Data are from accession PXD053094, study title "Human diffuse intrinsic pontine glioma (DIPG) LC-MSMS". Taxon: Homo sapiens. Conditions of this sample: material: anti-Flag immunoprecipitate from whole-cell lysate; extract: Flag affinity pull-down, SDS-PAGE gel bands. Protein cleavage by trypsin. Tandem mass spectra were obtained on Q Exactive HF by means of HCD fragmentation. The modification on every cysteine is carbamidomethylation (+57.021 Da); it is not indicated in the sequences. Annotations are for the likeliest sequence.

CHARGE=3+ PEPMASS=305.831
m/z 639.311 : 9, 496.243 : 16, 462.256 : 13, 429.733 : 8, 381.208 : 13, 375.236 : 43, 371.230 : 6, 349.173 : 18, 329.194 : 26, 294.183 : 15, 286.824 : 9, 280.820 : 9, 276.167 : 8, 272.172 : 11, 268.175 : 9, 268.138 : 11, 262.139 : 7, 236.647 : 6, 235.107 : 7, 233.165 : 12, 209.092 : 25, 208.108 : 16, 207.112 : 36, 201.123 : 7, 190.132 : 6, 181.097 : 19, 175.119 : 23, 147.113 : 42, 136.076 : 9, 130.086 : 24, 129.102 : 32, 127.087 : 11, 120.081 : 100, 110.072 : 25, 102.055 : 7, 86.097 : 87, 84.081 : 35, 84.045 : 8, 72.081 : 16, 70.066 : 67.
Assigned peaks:
P immonium	70.066
F immonium	120.081
a2	127.087
y1	175.119
y2	272.172
y7(3+)	286.824
y3	329.194
y6(2+)	381.208
y7(2+)	429.733
Suggested sequence: GPR(me)FDGPR [0.45]; else GPRFD(me)GPR [0.25]
The peaks do not settle the modification site.
Neutral mass: 914.471 Da